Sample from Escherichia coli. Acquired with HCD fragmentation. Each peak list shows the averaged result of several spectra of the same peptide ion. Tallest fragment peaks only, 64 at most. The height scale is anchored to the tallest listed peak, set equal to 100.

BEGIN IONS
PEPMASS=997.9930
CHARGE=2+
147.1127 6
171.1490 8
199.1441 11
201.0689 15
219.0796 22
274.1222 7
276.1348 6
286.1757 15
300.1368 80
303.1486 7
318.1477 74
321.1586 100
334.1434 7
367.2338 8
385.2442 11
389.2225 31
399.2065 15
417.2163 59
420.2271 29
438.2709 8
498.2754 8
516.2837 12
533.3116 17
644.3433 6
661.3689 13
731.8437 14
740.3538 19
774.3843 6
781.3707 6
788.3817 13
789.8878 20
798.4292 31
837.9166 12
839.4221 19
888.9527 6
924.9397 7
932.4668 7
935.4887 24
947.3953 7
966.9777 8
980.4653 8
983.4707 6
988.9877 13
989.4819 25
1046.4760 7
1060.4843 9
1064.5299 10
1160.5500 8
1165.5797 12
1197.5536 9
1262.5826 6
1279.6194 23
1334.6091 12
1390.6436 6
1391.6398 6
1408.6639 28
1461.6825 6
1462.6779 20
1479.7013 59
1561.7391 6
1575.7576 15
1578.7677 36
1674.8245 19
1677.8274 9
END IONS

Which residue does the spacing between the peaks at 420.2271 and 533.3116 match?
Measured gap 113.0845 versus residue mass 113.0841: a match to leucine or isoleucine (L/I).

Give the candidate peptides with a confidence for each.
MSVVVAENTEHHQLVC[+71.0371]K 99%

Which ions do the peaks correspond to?
147.1127 y1, 171.1490 VV-CO internal, 199.1441 VV internal, 201.0689 b2-H2O, 219.0796 b2, 274.1222 VC[+71.0371] internal, 286.1757 SVV internal, 300.1368 b3-H2O, 303.1486 y2-H2O, 318.1477 b3, 321.1586 y2, 385.2442 SVVV internal, 389.2225 a4, 399.2065 b4-H2O, 417.2163 b4, 420.2271 y3, 498.2754 b5-H2O, 516.2837 b5, 533.3116 y4, 644.3433 y5-NH3, 661.3689 y5, 731.8437 b13++, 740.3538 y12++, 781.3707 y13-NH3++, 788.3817 b14++, 789.8878 y13++, 798.4292 y6, 837.9166 b15++, 839.4221 y14++, 888.9527 y15++, 924.9397 b16++, 932.4668 y16++, 935.4887 y7, 988.9877 precursor-H2O++, 989.4819 precursor-NH3++, 1064.5299 y8, 1165.5797 y9, 1197.5536 b11, 1262.5826 y10-NH3, 1279.6194 y10, 1334.6091 b12, 1390.6436 y11-H2O, 1391.6398 y11-NH3, 1408.6639 y11, 1461.6825 y12-H2O, 1462.6779 b13, 1479.7013 y12, 1561.7391 y13-NH3, 1575.7576 b14, 1578.7677 y13, 1674.8245 b15, 1677.8274 y14

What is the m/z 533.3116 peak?
That's y4 at m/z 533.3116, in other words the last 4 residues (LVCK), charge 1+.

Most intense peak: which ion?
The peak at m/z 321.1586 comes from y2, that is, the last 2 residues (CK), charge 1+.

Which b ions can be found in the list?
b2, b3, b4, b5, b11, b12, b13, b14, b15 and b16.